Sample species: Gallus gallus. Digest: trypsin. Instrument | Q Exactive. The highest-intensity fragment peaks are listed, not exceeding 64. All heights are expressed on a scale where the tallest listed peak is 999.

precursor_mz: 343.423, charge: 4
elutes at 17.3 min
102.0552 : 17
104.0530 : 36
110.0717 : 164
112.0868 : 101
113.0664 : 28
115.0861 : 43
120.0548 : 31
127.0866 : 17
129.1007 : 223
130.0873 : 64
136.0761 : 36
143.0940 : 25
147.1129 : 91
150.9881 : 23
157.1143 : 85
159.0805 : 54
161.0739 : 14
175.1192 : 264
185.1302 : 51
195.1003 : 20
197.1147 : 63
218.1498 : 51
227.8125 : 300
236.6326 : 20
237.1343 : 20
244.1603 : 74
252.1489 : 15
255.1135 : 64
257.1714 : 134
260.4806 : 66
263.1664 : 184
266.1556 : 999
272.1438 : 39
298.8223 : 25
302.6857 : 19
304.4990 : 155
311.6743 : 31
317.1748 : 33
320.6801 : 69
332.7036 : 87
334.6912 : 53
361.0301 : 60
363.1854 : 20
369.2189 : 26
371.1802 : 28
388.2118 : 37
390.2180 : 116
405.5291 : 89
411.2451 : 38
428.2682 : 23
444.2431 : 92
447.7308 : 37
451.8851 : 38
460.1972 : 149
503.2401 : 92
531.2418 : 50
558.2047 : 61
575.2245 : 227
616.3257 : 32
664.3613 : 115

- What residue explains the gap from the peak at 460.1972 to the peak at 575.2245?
  The observed gap, 115.0273, agrees with the residue mass of aspartate (D), 115.0269.

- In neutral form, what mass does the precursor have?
  That works out to 1369.663 Da: (m/z − 1.00728) × 4.

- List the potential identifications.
  RGMDDDRPPRR
Chance of being right: 0.98

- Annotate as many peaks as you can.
  266.1556 (y6³⁺); 227.8125 (y5³⁺); 175.1192 (y1); 575.2245 (b5); 263.1664 (y4²⁺); 304.4990 (y7³⁺); 460.1972 (b4); 390.2180 (y6-NH3²⁺); 112.0868 (imm R-NH3); 405.5291 (y10³⁺); 332.7036 (y5-NH3²⁺); 558.2047 (b5-NH3); 411.2451 (y3-NH3); 447.7308 (y7-NH3²⁺); 104.0530 (imm M); 317.1748 (a3); 428.2682 (y3)